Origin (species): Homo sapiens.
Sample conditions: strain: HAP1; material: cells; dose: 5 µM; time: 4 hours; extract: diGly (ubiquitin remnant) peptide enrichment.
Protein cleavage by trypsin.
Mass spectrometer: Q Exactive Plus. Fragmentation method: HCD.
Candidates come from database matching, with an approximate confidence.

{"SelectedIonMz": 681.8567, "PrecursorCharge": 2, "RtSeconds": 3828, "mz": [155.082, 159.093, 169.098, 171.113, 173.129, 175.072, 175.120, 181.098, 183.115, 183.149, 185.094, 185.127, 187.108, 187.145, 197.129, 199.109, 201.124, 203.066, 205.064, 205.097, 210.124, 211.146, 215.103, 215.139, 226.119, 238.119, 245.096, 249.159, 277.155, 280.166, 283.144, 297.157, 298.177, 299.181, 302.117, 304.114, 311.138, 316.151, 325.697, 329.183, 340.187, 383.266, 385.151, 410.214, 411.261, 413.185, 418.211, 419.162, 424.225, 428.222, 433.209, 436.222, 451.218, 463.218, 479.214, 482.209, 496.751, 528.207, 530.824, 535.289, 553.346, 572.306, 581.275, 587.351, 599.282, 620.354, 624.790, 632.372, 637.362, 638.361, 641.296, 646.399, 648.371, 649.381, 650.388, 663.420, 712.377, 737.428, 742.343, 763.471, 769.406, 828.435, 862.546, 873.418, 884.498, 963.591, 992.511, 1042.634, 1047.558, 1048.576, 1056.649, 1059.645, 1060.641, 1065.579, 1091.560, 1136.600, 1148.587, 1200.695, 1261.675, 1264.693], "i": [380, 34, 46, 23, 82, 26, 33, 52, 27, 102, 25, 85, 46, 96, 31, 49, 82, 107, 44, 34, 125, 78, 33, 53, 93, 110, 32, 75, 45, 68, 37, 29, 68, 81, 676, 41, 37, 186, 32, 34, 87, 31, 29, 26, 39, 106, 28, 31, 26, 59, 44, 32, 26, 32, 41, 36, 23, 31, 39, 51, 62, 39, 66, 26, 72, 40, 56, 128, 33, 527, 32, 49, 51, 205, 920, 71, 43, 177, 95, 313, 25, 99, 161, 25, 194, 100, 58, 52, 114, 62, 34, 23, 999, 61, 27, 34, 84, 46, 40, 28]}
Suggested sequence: SDLYFVPLEGSK(+8.01)
Est. probability: 99%
Runners-up: none in contention
Mods: a heavy SILAC label on K12; Elemental formula: C57[13C]6H95N11[15N]2O20; Calculated mass: 1361.6958 Da; Source protein: Atrophin-1 (ATN1, P54259); Position in protein: 780-791; Taxon: Homo sapiens
Interpreted peaks: 638.361 is y6; 884.498 is y8; 316.151 is b3; 737.428 is y7; 1047.558 is y9; 203.066 is b2; 299.181 is y3; 428.222 is y4; 479.214 is b4; 620.354 is y6-H2O; 572.306 is y10-NH3^2; 410.214 is y4-H2O; 175.072 is a2; 451.218 is a4